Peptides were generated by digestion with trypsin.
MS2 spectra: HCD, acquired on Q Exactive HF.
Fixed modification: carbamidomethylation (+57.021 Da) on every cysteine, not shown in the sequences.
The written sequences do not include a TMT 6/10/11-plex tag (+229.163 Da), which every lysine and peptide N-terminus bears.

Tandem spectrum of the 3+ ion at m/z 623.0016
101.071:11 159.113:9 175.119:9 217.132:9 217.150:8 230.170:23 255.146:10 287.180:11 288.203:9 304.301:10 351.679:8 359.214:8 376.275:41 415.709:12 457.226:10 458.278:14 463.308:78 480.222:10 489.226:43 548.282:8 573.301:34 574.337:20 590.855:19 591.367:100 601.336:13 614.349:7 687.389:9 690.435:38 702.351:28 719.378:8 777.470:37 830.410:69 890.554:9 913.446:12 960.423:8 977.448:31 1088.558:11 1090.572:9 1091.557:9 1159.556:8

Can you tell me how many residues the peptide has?
Residues: 12.

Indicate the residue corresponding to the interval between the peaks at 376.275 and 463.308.
The match is serine (S): gap 87.033, residue mass 87.032.

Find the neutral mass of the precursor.
It comes to 1865.983 Da, via (m/z − 1.00728) × 3.

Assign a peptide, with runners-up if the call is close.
{"EVDEQM(ox)LSVQSK": "99%"}

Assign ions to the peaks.
  101.071 imm(Q)
  230.170 cleaved tag
  287.180 y3-H2O^2+
  359.214 b1
  376.275 y1
  458.278 b2
  463.308 y2
  573.301 b3
  574.337 y3-NH3
  591.367 y3
  690.435 y4
  702.351 b4
  777.470 y5
  830.410 b5
  890.554 y6
  913.446 b6-CH4SO
  960.423 b6-NH3
  977.448 b6
  1159.556 b8-H2O

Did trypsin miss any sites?
Count: 0.

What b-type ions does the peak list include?
b1, b2, b3, b4, b5 and b6.